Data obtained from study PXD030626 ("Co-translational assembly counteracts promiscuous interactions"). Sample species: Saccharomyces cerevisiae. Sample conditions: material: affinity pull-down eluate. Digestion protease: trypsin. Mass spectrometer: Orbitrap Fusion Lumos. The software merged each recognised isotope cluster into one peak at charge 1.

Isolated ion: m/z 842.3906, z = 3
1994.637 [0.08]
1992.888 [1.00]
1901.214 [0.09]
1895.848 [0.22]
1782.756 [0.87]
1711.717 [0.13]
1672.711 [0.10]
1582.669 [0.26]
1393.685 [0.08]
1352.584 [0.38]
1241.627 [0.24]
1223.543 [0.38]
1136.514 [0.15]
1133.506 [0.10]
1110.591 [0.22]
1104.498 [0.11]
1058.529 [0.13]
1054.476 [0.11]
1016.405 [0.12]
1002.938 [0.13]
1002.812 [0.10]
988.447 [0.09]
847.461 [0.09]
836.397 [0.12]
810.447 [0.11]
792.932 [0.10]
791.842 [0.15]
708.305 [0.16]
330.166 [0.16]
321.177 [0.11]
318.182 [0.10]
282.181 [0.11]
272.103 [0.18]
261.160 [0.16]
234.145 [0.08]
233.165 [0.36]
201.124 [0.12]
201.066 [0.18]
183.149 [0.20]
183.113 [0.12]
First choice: LFGTNPIAETEESGNEKEEESSK (prob. 99%)
Mods: none
Share of listed intensity explained: 64%
Neutral mass: 2524.150 Da
Annotation: 233.165 a2 | 234.145 y2 | 261.160 b2 | 282.181 internal-PIA | 318.182 b3 | 321.177 y3 | 708.305 y6 | 791.842 y14^2 | 836.397 y7 | 988.447 y18-NH3^2 | 1104.498 y20^2 | 1136.514 y10 | 1223.543 y11 | 1352.584 y12 | 1582.669 y14 | 1711.717 y15 | 1782.756 y16 | 1895.848 y17 | 1992.888 y18